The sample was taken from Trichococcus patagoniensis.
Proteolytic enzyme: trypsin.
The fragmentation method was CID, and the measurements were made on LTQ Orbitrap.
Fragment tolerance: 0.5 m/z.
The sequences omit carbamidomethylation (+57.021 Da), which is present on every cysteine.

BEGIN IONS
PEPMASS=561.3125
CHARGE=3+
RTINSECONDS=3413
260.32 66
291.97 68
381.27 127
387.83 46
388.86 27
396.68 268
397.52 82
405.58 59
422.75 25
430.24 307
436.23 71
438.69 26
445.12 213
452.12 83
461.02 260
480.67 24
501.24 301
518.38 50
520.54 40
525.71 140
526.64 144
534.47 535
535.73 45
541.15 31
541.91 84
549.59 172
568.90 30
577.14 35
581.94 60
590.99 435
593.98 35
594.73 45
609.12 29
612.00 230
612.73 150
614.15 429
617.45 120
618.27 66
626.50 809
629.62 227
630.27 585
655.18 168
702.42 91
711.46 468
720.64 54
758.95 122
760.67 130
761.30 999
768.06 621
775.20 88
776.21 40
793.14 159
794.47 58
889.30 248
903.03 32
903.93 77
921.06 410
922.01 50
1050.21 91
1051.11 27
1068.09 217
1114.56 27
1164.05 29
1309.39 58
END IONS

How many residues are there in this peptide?
A total of 15 residues.

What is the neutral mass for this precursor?
It is 1680.916 Da, since (m/z − 1.00728) × 3 gives that value.

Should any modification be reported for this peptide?
No, none to report.

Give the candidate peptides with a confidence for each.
{"QLSETAYQFIAGLIK": "confident"}

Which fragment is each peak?
y7: 761.30
b11++: 626.50
b14++: 768.06
b6: 630.27
b9++: 534.47
b13++: 711.46
b10++: 590.99
y6: 614.15
b8: 921.06
y4: 430.24
y5: 501.24
b8++: 461.02
y8: 889.30
b6-H2O: 612.00
b9: 1068.09
y8++: 445.12
b12++: 655.18
b7: 793.14
y11++: 612.73
y9++: 526.64
b9-H2O++: 525.71
y7++: 381.27
b9-H2O: 1050.21
b7-H2O: 775.20
b5-NH3: 541.91
b8-H2O++: 452.12
b12: 1309.39
y13++: 720.64
b8 iso1: 922.01
b7-H2O iso1: 776.21
b5-H2O: 541.15
b9-H2O iso1: 1051.11

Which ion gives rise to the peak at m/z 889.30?
m/z 889.30 = y8; the last 8 residues (QFIAGLIK), charge 1+.

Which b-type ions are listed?
b6, b7, b8, b9, b10, b11, b12, b13 and b14.